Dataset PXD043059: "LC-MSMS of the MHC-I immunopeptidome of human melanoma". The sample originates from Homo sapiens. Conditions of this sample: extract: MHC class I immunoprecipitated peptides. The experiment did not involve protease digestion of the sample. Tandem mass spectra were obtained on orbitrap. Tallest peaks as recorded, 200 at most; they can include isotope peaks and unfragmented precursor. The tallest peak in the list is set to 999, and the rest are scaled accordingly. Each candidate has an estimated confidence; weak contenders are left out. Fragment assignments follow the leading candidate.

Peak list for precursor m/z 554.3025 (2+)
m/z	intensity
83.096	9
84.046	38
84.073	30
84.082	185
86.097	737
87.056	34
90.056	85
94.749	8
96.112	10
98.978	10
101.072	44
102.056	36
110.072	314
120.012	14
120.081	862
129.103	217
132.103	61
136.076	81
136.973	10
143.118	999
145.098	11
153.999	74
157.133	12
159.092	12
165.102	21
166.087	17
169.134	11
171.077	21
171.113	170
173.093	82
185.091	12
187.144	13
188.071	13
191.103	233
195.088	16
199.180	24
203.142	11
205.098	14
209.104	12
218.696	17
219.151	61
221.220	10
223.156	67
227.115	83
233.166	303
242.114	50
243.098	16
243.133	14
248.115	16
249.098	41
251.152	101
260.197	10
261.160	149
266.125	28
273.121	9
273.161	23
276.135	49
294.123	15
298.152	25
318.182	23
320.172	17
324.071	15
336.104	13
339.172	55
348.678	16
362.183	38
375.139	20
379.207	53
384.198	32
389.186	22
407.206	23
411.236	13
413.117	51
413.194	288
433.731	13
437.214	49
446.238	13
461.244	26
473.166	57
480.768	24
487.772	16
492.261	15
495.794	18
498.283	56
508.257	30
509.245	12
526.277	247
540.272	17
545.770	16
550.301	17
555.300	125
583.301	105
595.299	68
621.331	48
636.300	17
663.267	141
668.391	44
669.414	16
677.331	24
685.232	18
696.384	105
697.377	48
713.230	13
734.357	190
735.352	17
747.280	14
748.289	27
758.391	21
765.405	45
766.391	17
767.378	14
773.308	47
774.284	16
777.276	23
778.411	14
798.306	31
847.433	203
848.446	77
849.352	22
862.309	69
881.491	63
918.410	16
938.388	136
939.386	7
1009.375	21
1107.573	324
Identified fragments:
- y1 +A, 90.056
- y2 +H, 227.115
- y3 +A, 298.152
- y4 +I, 411.236
- y5 +E, 540.272
- y6 +H, 677.331
- y6++, 339.172
- y7 +G, 734.357
- y8 +L, 847.433
- y9++ +L, 480.768
- b2 +FL, 261.160
- b6, 697.377
- b8 +IA, 881.491
- y2-H2O, 209.104
- a2, 233.166
- int(LGHE), 437.214
- imm(E-H2O), 84.046
- imm(L/I), 86.097
- imm(E), 102.056
- imm(H), 110.072
- imm(F), 120.081
Match: FLLGHEIAHA
Confidence in the match: very high, 99%
Modifications: none | Matched intensity: 36% | Source protein: Metalloendopeptidase OMA1, mitochondrial (OMA1, Q96E52) | Protein's organism: Homo sapiens